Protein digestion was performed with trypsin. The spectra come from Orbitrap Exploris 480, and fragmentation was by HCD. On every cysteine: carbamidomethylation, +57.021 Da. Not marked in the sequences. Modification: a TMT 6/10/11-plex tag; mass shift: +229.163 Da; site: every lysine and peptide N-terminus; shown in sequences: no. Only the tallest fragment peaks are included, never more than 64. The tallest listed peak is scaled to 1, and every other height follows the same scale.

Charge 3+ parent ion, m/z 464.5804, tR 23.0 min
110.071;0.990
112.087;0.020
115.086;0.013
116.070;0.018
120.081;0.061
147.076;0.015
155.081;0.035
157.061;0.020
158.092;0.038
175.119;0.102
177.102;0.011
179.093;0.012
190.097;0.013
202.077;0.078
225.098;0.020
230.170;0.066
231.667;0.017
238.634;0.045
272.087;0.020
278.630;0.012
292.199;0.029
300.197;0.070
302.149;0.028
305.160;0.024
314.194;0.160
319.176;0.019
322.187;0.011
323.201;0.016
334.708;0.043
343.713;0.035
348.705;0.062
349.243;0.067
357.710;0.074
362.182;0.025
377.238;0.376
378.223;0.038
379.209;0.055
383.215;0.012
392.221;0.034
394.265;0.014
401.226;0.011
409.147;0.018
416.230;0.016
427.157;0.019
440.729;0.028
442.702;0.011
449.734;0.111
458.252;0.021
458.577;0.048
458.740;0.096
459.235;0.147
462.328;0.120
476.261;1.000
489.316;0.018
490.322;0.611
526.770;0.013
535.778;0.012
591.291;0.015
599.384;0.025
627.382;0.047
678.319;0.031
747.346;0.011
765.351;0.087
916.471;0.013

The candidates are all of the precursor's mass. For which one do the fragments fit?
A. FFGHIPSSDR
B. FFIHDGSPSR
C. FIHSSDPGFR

Which one? C, FIHSSDPGFR.

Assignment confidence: firm
Ion assignments: 175.119 y1, 322.187 y2, 379.209 y3, 476.261 y4, 238.634 y4++, 591.291 y5, 678.319 y6, 765.351 y7, 377.238 b1, 490.322 b2, 627.382 b3, 314.194 b3++, 357.710 b4++, 401.226 b5++, 916.471 b6, 458.740 b6++, 535.778 b8++, 158.092 y1-NH3, 305.160 y2-NH3, 362.182 y3-NH3, 458.252 y4-H2O, 459.235 y4-NH3, 747.346 y7-H2O, 442.702 y8-H2O++, 348.705 b4-H2O++, 392.221 b5-H2O++, 449.734 b6-H2O++, 526.770 b8-H2O++, 349.243 a1, 462.328 a2, 599.384 a3, 458.577 prec-H2O+++, 155.081 internal-PG, 225.098 internal-HS, 302.149 internal-PGF, 427.157 internal-HSSD, 110.071 Imm-H, 112.087 Imm-R-NH3, 120.081 Imm-F, 230.170 cleaved tag